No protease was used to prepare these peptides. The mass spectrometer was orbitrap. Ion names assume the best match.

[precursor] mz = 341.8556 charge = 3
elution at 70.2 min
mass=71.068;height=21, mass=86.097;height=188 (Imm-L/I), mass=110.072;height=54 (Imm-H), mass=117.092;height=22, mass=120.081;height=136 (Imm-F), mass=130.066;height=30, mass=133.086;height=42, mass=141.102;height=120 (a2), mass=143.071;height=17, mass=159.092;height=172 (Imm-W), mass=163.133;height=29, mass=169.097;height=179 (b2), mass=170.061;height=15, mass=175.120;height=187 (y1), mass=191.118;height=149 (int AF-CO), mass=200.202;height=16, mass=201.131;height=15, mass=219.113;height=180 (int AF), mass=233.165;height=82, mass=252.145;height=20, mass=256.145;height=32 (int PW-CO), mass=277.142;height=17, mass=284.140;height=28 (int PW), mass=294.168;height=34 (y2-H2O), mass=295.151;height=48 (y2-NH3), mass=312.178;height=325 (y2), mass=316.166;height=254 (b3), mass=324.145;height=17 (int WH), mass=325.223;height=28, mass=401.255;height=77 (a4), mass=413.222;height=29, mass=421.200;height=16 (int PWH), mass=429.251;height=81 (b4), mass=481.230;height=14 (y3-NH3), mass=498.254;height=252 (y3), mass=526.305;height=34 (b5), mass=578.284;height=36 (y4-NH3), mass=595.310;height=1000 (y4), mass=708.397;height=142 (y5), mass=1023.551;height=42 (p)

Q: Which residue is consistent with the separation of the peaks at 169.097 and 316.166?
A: The residue mass of phenylalanine (F) is 147.068, which matches the gap of 147.069.

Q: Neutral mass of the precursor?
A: It is 1022.545 Da, since (m/z − 1.00728) × 3 gives that value.

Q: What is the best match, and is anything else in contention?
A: PAFLPWHR - 99%

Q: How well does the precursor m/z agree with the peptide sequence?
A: Calculation gives m/z 341.8556, hence an error of 0.0 ppm.

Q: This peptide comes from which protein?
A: Tyrosinase (TYR, P14679), residues 205 to 212.

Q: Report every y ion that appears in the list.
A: y1, y2, y3, y4 and y5.

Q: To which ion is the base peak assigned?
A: m/z: 595.310 | Ion: y4 | Description: the last 4 residues (PWHR), charge 1+